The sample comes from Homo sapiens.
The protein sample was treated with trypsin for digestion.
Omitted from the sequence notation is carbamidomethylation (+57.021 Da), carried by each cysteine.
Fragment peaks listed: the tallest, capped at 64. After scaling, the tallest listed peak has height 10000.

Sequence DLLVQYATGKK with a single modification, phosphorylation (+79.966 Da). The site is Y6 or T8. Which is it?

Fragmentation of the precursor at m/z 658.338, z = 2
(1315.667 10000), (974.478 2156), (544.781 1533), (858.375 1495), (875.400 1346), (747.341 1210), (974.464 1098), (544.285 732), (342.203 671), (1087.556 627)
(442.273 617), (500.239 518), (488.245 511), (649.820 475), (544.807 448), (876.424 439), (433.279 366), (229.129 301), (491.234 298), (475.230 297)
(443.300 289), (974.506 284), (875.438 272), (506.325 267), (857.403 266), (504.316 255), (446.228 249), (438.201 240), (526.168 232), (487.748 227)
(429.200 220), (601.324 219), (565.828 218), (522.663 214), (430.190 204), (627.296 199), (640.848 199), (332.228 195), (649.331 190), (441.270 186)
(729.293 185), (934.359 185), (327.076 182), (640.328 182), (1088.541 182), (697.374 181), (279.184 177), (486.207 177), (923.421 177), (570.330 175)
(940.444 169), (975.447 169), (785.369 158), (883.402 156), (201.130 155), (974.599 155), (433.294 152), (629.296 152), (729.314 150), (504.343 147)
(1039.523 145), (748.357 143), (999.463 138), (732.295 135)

Site = Y6; peptide = DLLVQY(ph)ATGKK. Localization to Y6 is in line with y(4) at 433.279, y(5) at 504.316 and b(7) at 883.402; localization to T8 is not.

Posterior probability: 99%
Peak labels:
y(3): 332.23
b(3): 342.20
y(7)-H2O++: 429.20
y(4): 433.28
y(7)++: 438.20
b(4): 441.27
y(8)++: 487.75
y(5): 504.32
y(9)++: 544.29
parent-H2O++: 649.33
parent-NH3++: 649.82
y(6): 747.34
y(7)-H2O: 857.40
y(7)-NH3: 858.38
y(7): 875.40
b(7): 883.40
y(8): 974.46
y(9): 1087.56
parent: 1315.67